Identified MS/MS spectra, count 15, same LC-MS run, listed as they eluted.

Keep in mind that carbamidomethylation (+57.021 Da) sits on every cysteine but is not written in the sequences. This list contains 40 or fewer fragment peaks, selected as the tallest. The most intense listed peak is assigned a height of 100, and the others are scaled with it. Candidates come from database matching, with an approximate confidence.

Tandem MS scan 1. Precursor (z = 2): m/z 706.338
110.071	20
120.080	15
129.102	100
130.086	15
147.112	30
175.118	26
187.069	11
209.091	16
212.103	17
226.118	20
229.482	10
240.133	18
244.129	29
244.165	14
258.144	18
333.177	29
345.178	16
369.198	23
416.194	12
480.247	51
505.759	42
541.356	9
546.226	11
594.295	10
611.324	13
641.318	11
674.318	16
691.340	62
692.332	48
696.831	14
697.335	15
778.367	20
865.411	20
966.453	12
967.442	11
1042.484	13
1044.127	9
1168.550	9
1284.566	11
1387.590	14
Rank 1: KDTTTSSPNFGEK
Chance of being right: 99%
Other candidates: none in contention
Neutral mass: 1410.661 Da
Interpreted peaks: [(129.102, "y1-H2O"), (691.340, "y6"), (480.247, "y4"), (147.112, "y1"), (244.129, "b2"), (333.177, "y3"), (778.367, "y7"), (865.411, "y8"), (226.118, "b2-H2O"), (258.144, "y2-H2O"), (212.103, "int. PN"), (345.178, "b3"), (674.318, "y6-NH3"), (120.080, "immonium F"), (130.086, "y1-NH3"), (697.335, "p-H2O²⁺"), (966.453, "y9"), (416.194, "int. PNFG"), (594.295, "y5"), (1168.550, "y11")]

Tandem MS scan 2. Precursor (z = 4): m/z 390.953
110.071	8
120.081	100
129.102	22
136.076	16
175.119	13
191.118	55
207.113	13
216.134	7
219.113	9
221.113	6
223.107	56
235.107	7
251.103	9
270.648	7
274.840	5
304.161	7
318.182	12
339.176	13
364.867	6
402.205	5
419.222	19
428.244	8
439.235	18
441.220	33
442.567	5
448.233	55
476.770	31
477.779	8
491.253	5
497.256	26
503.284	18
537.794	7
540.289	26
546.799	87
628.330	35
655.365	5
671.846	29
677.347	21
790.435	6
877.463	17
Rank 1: AFSYSKSLHVHER
Chance of being right: 99%
Other candidates: none in contention
Neutral mass: 1559.783 Da
Interpreted peaks: [(120.081, "immonium F"), (546.799, "y9²⁺"), (223.107, "int. SY-CO"), (448.233, "y11³⁺"), (191.118, "a2"), (628.330, "y10²⁺"), (441.220, "y3"), (671.846, "y11²⁺"), (497.256, "y12³⁺"), (540.289, "y4"), (677.347, "y5"), (419.222, "y10³⁺"), (503.284, "y8²⁺"), (439.235, "y7²⁺"), (877.463, "y7"), (136.076, "immonium Y"), (175.119, "y1"), (207.113, "int. FS-CO"), (339.176, "y5²⁺"), (219.113, "b2"), (251.103, "int. SY"), (110.071, "immonium H"), (235.107, "int. FS"), (216.134, "int. SK"), (537.794, "y9-H2O²⁺"), (270.648, "y4²⁺"), (304.161, "y2"), (364.867, "y9³⁺"), (790.435, "y6"), (221.113, "y3²⁺")]

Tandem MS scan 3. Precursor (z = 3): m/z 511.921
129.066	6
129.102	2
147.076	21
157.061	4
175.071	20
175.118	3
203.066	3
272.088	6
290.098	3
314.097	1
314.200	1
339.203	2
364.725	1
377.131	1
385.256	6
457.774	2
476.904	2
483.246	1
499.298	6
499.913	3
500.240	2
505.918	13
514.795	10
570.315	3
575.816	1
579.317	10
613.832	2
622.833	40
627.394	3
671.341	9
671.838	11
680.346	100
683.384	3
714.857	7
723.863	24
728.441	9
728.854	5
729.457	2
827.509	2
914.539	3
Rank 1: SSDSENSVTKNPLR
Chance of being right: 99%
Other candidates: none in contention
Neutral mass: 1532.741 Da
Interpreted peaks: [(680.346, "y12²⁺"), (622.833, "y11²⁺"), (723.863, "y13²⁺"), (147.076, "a2"), (175.071, "b2"), (505.918, "p-H2O³⁺"), (671.838, "y12-NH3²⁺"), (514.795, "y9²⁺"), (579.317, "y10²⁺"), (671.341, "y12-H2O²⁺"), (728.441, "y6"), (714.857, "y13-H2O²⁺"), (385.256, "y3"), (499.298, "y4"), (272.088, "b3-H2O"), (157.061, "b2-H2O"), (290.098, "b3"), (203.066, "int. SD"), (627.394, "y5"), (175.118, "y1"), (914.539, "y8"), (570.315, "y10-H2O²⁺"), (827.509, "y7"), (457.774, "y8²⁺"), (613.832, "y11-H2O²⁺"), (377.131, "b4"), (364.725, "y6²⁺"), (314.200, "y5²⁺")]

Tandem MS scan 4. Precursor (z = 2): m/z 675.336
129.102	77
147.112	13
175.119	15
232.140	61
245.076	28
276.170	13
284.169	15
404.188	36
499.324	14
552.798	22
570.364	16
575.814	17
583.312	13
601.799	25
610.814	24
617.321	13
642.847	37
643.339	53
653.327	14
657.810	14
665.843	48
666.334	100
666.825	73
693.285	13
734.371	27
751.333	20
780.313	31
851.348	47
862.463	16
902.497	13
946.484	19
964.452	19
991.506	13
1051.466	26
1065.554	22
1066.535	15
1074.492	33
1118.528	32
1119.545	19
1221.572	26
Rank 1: KGLSLASSSDGDGR
Chance of being right: 99%
Other candidates: none in contention
Neutral mass: 1348.657 Da
Interpreted peaks: [(666.334, "p-H2O²⁺"), (666.825, "p-NH3²⁺"), (232.140, "y2"), (851.348, "y9"), (404.188, "y4"), (1118.528, "b12"), (780.313, "y8"), (1221.572, "y13"), (1051.466, "y11"), (946.484, "b10"), (570.364, "b6"), (175.119, "y1"), (499.324, "b5"), (693.285, "y7")]

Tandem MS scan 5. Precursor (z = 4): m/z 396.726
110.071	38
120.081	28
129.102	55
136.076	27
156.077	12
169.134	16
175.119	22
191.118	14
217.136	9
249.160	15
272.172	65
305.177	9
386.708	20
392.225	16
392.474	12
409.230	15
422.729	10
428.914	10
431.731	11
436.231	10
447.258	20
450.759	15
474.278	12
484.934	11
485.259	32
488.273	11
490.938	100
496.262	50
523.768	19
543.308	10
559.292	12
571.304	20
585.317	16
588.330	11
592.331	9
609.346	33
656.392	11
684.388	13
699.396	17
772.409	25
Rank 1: LMRPSVKYLSHPR
Chance of being right: 99%
Other candidates: none in contention
Neutral mass: 1582.875 Da
Interpreted peaks: [(490.938, "y12³⁺"), (272.172, "y2"), (496.262, "y4"), (110.071, "immonium H"), (609.346, "y5"), (136.076, "immonium Y"), (772.409, "y6"), (175.119, "y1"), (447.258, "y11³⁺"), (386.708, "y6²⁺"), (392.225, "p-H2O⁴⁺"), (585.317, "b5"), (450.759, "y7²⁺"), (409.230, "y3"), (684.388, "b6"), (392.474, "p-NH3⁴⁺"), (656.392, "a6"), (588.330, "b10²⁺"), (488.273, "b8²⁺"), (592.331, "y10²⁺"), (305.177, "y5²⁺"), (217.136, "a2")]

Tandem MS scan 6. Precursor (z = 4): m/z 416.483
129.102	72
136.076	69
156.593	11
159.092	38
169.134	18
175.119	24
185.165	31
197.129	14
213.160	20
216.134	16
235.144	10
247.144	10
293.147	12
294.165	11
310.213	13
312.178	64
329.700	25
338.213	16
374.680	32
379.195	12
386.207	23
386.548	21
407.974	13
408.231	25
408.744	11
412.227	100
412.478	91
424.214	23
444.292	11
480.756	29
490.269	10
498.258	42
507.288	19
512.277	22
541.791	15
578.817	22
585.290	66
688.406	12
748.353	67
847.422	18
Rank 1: KYSKPVLVYSWHR
Chance of being right: 99%
Other candidates: none in contention
Neutral mass: 1661.903 Da
Interpreted peaks: [(412.227, "p-NH3⁴⁺"), (412.478, "p-NH3⁴⁺+i"), (136.076, "immonium Y"), (748.353, "y5"), (585.290, "y4"), (312.178, "y2"), (498.258, "y3"), (159.092, "immonium W"), (374.680, "y5²⁺"), (185.165, "int. VL-CO"), (480.756, "y7²⁺"), (175.119, "y1"), (424.214, "y6²⁺"), (578.817, "y9²⁺"), (512.277, "y12³⁺"), (213.160, "int. VL"), (507.288, "b4"), (169.134, "int. PV-CO"), (847.422, "y6"), (216.134, "int. SK"), (197.129, "int. PV"), (310.213, "int. PVL"), (293.147, "y4²⁺"), (379.195, "b3"), (156.593, "y2²⁺"), (294.165, "b5-NH3²⁺"), (490.269, "b4-NH3"), (235.144, "b6³⁺")]

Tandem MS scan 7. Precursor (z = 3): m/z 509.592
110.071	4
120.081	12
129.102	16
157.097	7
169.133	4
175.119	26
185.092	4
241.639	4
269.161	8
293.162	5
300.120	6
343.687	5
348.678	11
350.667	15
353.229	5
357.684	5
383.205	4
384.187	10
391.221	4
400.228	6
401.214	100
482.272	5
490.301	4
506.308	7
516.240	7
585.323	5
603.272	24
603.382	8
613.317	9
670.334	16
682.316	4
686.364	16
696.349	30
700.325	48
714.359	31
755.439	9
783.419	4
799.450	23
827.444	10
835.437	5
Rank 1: PVREMTLPSDPER
Chance of being right: 99%
Other candidates: none in contention
Neutral mass: 1525.754 Da
Interpreted peaks: [(401.214, "y3"), (700.325, "y6"), (714.359, "b6"), (696.349, "b6-H2O"), (175.119, "y1"), (603.272, "y5"), (799.450, "a7"), (686.364, "a6"), (350.667, "y6²⁺"), (348.678, "b6-H2O²⁺"), (827.444, "b7"), (384.187, "y3-NH3"), (613.317, "b5"), (516.240, "y4"), (157.097, "int. PS-CO"), (300.120, "int. PSD"), (482.272, "b4"), (357.684, "b6²⁺"), (353.229, "b3"), (241.639, "b4²⁺"), (169.133, "a2"), (185.092, "int. PS"), (383.205, "y3-H2O"), (682.316, "y6-H2O")]

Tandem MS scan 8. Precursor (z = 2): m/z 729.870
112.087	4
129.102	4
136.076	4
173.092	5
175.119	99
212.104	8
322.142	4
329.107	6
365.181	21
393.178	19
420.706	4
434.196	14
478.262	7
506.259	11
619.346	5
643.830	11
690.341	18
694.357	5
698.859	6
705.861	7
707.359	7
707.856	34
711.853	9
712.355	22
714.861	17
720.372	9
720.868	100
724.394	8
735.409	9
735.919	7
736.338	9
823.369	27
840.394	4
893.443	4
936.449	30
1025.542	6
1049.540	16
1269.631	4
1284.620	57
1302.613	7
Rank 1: ATGYILSYRGSDR
Chance of being right: 99%
Other candidates: none in contention
Neutral mass: 1457.725 Da
Interpreted peaks: [(720.868, "p-H2O²⁺"), (175.119, "y1"), (1284.620, "b12"), (936.449, "y8-NH3"), (823.369, "y7-NH3"), (365.181, "a4"), (393.178, "b4"), (1049.540, "y9-NH3"), (434.196, "y4"), (506.259, "b5"), (643.830, "y11²⁺"), (736.338, "y6-NH3"), (212.104, "b3-H2O"), (1025.542, "b9"), (173.092, "b2"), (694.357, "y12²⁺"), (619.346, "b6"), (136.076, "immonium Y"), (322.142, "int. TGY"), (840.394, "y7"), (1269.631, "y11-NH3"), (112.087, "immonium R-NH3"), (420.706, "y7²⁺")]

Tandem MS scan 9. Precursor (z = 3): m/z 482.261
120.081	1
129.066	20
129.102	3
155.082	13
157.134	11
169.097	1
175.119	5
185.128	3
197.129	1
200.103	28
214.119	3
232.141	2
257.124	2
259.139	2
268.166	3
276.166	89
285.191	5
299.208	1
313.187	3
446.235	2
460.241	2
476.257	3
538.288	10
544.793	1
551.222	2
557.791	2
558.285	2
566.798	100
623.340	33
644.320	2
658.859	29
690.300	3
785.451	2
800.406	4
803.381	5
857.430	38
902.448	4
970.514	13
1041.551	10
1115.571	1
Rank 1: GAALGGVVLRCDTR
Chance of being right: 99%
Other candidates: none in contention
Neutral mass: 1443.761 Da
Interpreted peaks: [(566.798, "y10²⁺"), (276.166, "y2"), (623.340, "y11²⁺"), (658.859, "y12²⁺"), (200.103, "b3"), (129.066, "b2"), (157.134, "int. AL-CO"), (538.288, "y9²⁺"), (285.191, "a4"), (175.119, "y1"), (803.381, "y6-NH3"), (902.448, "y7-NH3"), (214.119, "int. GGV"), (313.187, "b4"), (185.128, "int. AL"), (690.300, "y5-NH3"), (476.257, "p-H2O³⁺"), (259.139, "y2-NH3"), (460.241, "y7²⁺"), (551.222, "y4"), (557.791, "y10-H2O²⁺"), (558.285, "y10-NH3²⁺"), (1115.571, "y10-NH3")]

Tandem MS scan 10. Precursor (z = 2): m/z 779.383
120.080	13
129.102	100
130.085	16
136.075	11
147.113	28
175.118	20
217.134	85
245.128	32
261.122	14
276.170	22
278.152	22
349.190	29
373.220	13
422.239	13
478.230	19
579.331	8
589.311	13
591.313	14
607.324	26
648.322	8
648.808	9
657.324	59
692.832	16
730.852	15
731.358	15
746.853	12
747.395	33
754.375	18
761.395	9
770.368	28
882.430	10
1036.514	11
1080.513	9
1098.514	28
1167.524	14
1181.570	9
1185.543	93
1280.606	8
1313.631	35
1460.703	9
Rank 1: PFKSSEQYLEAMK
Chance of being right: 99%
Other candidates: none in contention
Neutral mass: 1556.751 Da
Interpreted peaks: [(129.102, "y1-H2O"), (1185.543, "y10"), (217.134, "a2"), (657.324, "y11²⁺"), (1313.631, "y11"), (245.128, "b2"), (349.190, "y3"), (147.113, "y1"), (770.368, "p-H2O²⁺"), (1098.514, "y9"), (278.152, "y2"), (276.170, "int. FK"), (478.230, "y4"), (754.375, "y6"), (130.085, "y1-NH3"), (731.358, "y12²⁺+i"), (730.852, "y12²⁺"), (1167.524, "y10-H2O"), (591.313, "y5"), (261.122, "y2-NH3"), (373.220, "b3"), (120.080, "immonium F"), (136.075, "immonium Y"), (882.430, "y7"), (648.808, "y11-NH3²⁺"), (1080.513, "y9-H2O"), (1460.703, "y12"), (1280.606, "b11"), (648.322, "y11-H2O²⁺")]

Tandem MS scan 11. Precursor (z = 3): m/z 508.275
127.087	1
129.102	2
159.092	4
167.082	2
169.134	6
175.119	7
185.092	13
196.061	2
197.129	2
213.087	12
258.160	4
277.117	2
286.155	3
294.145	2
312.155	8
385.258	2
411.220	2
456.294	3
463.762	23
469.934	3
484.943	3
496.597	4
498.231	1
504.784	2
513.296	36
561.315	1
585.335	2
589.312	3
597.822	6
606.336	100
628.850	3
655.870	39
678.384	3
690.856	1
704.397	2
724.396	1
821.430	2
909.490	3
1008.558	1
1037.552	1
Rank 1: DPVWVGQREAPLR
Chance of being right: 99%
Other candidates: none in contention
Neutral mass: 1521.803 Da
Interpreted peaks: [(606.336, "y10²⁺"), (655.870, "y11²⁺"), (513.296, "y9²⁺"), (463.762, "y8²⁺"), (185.092, "a2"), (213.087, "b2"), (312.155, "b3"), (175.119, "y1"), (597.822, "y10-NH3²⁺"), (169.134, "int. PV-CO"), (258.160, "int. VW-CO"), (159.092, "immonium W"), (909.490, "y8-NH3"), (456.294, "y4"), (286.155, "int. VW"), (469.934, "y12³⁺"), (197.129, "int. PV"), (585.335, "y5"), (385.258, "y3"), (704.397, "y12²⁺"), (294.145, "b3-H2O"), (504.784, "y9-NH3²⁺"), (498.231, "b4"), (1008.558, "y9-NH3")]

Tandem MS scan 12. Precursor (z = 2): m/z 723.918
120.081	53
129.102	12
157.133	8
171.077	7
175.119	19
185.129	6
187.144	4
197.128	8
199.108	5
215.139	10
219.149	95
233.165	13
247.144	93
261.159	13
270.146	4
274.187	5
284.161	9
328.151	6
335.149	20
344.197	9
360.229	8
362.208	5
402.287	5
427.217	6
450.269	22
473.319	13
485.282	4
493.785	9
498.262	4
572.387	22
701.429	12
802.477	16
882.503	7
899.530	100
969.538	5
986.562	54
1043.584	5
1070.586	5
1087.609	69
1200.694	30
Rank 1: VFLTSPTEVAKVR
Chance of being right: 99%
Other candidates: none in contention
Neutral mass: 1445.821 Da
Interpreted peaks: [(899.530, "y8"), (219.149, "a2"), (247.144, "b2"), (1087.609, "y10"), (986.562, "y9"), (120.081, "immonium F"), (1200.694, "y11"), (450.269, "y8²⁺"), (572.387, "y5"), (175.119, "y1"), (802.477, "y7"), (233.165, "int. FL-CO"), (473.319, "y4"), (261.159, "int. FL"), (701.429, "y6"), (215.139, "int. LT"), (493.785, "y9²⁺"), (344.197, "int. FLT-H2O"), (360.229, "b3"), (197.128, "int. LT-H2O"), (882.503, "y8-NH3"), (427.217, "int. PTEV"), (328.151, "int. PTE"), (199.108, "int. PT"), (362.208, "int. FLT"), (274.187, "y2"), (1070.586, "y10-NH3"), (969.538, "y9-NH3"), (187.144, "int. LT-CO")]

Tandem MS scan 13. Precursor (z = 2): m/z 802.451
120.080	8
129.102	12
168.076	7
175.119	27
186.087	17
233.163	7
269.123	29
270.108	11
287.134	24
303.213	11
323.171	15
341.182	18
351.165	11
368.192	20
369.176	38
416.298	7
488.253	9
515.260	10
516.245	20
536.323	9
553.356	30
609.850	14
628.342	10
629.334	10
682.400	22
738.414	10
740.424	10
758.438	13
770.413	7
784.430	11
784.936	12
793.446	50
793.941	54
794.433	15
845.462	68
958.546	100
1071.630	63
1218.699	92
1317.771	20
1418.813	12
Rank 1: QGTVFILYEHLKR
Chance of being right: 99%
Other candidates: none in contention
Neutral mass: 1602.887 Da
Interpreted peaks: [(958.546, "y7"), (1218.699, "y9"), (845.462, "y6"), (1071.630, "y8"), (793.941, "p-NH3²⁺"), (793.446, "p-H2O²⁺"), (369.176, "b4-NH3"), (553.356, "y4"), (269.123, "b3-H2O"), (175.119, "y1"), (287.134, "b3"), (682.400, "y5"), (1317.771, "y10"), (516.245, "b5-NH3"), (368.192, "b4-H2O"), (186.087, "b2"), (609.850, "y9²⁺"), (1418.813, "y11"), (303.213, "y2"), (270.108, "b3-NH3"), (515.260, "b5-H2O"), (738.414, "y12²⁺"), (629.334, "b6-NH3"), (628.342, "b6-H2O"), (536.323, "y8²⁺"), (120.080, "immonium F"), (416.298, "y3"), (168.076, "b2-H2O")]

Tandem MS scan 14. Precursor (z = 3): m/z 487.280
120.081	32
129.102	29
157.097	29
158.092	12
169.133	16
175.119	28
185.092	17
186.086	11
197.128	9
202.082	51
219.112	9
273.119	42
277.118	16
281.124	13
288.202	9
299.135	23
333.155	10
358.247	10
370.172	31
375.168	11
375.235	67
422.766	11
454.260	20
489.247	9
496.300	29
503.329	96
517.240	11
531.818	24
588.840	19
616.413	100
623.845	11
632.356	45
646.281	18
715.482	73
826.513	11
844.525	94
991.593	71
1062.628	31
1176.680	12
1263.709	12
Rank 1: VPSNAFEVLKSLR
Chance of being right: 99%
Other candidates: none in contention
Neutral mass: 1458.818 Da
Interpreted peaks: [(616.413, "y5"), (503.329, "y4"), (844.525, "y7"), (715.482, "y6"), (991.593, "y8"), (375.235, "y3"), (202.082, "int. SN"), (632.356, "y11²⁺"), (273.119, "int. SNA"), (120.081, "immonium F"), (370.172, "int. PSNA"), (1062.628, "y9"), (496.300, "y8²⁺"), (157.097, "int. PS-CO"), (175.119, "y1"), (531.818, "y9²⁺"), (299.135, "int. PSN"), (454.260, "y12³⁺"), (588.840, "y10²⁺"), (646.281, "int. PSNAFE"), (185.092, "int. PS"), (277.118, "int. FE"), (169.133, "a2"), (281.124, "int. PSN-H2O"), (158.092, "y1-NH3"), (1263.709, "y11"), (1176.680, "y10"), (826.513, "y7-H2O"), (517.240, "int. PSNAF"), (422.766, "y7²⁺"), (186.086, "int. NA"), (623.845, "y11-NH3²⁺"), (333.155, "int. NAF"), (358.247, "y6²⁺"), (197.128, "b2"), (219.112, "int. AF"), (288.202, "y2")]

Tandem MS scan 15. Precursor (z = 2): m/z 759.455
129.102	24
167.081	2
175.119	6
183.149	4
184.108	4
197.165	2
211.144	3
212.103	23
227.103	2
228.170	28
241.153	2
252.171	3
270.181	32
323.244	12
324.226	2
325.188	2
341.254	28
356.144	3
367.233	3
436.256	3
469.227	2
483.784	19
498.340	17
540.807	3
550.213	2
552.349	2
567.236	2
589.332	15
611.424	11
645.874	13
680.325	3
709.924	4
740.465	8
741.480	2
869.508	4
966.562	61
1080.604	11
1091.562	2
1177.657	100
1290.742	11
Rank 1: VKLPNPEEIPILR
Chance of being right: 99%
Other candidates: none in contention
Neutral mass: 1516.895 Da
Interpreted peaks: [(1177.657, "y10"), (966.562, "y8"), (341.254, "b3"), (228.170, "b2"), (212.103, "int. PN"), (483.784, "y8²⁺"), (498.340, "y4"), (589.332, "y10²⁺"), (645.874, "y11²⁺"), (323.244, "b3-H2O"), (1290.742, "y11"), (611.424, "y5"), (1080.604, "y9"), (740.465, "y6"), (175.119, "y1"), (869.508, "y7"), (184.108, "int. PN-CO"), (709.924, "y12²⁺"), (540.807, "y9²⁺"), (680.325, "int. PNPEEI"), (356.144, "int. PEE"), (211.144, "b2-NH3"), (324.226, "b3-NH3"), (552.349, "b5"), (325.188, "int. LPN"), (469.227, "int. PEEI"), (227.103, "int. PE")]

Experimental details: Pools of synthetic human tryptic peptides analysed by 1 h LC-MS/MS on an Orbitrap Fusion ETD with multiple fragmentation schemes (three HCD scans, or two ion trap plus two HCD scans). Recorded for this sample: run type: standard. Precursors were fragmented using HCD. Sample: chemically synthesised peptides.